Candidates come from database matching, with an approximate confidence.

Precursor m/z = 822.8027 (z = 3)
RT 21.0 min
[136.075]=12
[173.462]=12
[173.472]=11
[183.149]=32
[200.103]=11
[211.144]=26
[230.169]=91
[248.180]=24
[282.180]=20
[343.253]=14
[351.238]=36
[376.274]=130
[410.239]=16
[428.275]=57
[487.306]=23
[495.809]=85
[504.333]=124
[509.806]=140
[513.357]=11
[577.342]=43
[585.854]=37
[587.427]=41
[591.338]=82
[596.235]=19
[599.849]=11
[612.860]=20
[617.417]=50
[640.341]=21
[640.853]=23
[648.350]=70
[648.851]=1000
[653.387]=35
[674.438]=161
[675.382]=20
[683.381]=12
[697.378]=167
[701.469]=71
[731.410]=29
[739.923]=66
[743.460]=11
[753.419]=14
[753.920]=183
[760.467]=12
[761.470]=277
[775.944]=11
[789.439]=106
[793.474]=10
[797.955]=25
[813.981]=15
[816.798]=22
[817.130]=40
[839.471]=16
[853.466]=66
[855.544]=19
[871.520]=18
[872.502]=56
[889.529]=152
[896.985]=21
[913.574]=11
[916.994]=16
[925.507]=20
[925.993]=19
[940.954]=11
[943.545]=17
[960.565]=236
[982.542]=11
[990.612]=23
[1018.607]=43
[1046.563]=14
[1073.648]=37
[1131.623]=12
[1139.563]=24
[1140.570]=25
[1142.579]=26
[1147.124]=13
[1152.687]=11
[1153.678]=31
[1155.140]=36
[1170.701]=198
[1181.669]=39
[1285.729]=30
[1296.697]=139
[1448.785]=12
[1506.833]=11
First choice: (tmt)-K(tmt)NPGYYDPIAQSGLQK(tmt)
Estimated probability: 0.99
Modified residues: a TMT 6/10/11-plex tag on the N-terminus, a TMT 6/10/11-plex tag on K1 and a TMT 6/10/11-plex tag on K16
Elemental formula: C104[13C]12H183N24[15N]3O31
Calculated mass: 2465.3887 Da
Intensity explained: 84%
Backbone bonds with an ion: 14 of 15
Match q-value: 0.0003
From protein: Ribosomal protein (CTHT_0034790, G0S6G0)
Protein positions: 243-258
Organism: Chaetomium thermophilum
Neutral mass: 2465.386 Da
Stretches of unproven order: P3-G4
Peak assignments: 376.274 -> y1, 504.333 -> y2, 617.417 -> y3, 674.438 -> y4, 761.470 -> y5, 889.529 -> y6, 960.565 -> y7, 1073.648 -> y8, 1170.701 -> y9, 585.854 -> y9^2, 1285.729 -> y10, 1448.785 -> y11, 587.427 -> b1, 701.469 -> b2, 351.238 -> b2^2, 855.544 -> b4, 428.275 -> b4^2, 1018.607 -> b5, 509.806 -> b5^2, 1181.669 -> b6, 591.338 -> b6^2, 1296.697 -> b7, 648.851 -> b7^2, 697.378 -> b8^2, 1506.833 -> b9, 753.920 -> b9^2, 789.439 -> b10^2, 853.466 -> b11^2, 896.985 -> b12^2, 487.306 -> y2-17, 743.460 -> y5-18, 871.520 -> y6-18, 872.502 -> y6-17, 943.545 -> y7-17, 1152.687 -> y9-18, 1153.678 -> y9-17, 577.342 -> y9-17^2, 640.341 -> b7-17^2, 990.612 -> a5, 816.798 -> prec-18^3, 817.130 -> prec-17^3, 183.149 -> int. PI-28, 200.103 -> int. AQ, 211.144 -> int. PI, 282.180 -> int. PIA, 410.239 -> int. PIAQ, 596.235 -> int. PGYYD, 136.075 -> immonium Y, 230.169 -> tag ion

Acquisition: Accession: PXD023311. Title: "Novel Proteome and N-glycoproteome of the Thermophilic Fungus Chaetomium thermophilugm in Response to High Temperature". Derived from Thermochaetoides thermophila. Experimental condition: strain: CGMCC 3.17990; material: mycelium; medium: CCM medium; time: 3 days growth; temperature: 30, 50 and 55 °C mixed in one TMT set; fraction: 17. Digestion enzyme: trypsin. Spectra were recorded on Q Exactive Plus using HCD fragmentation.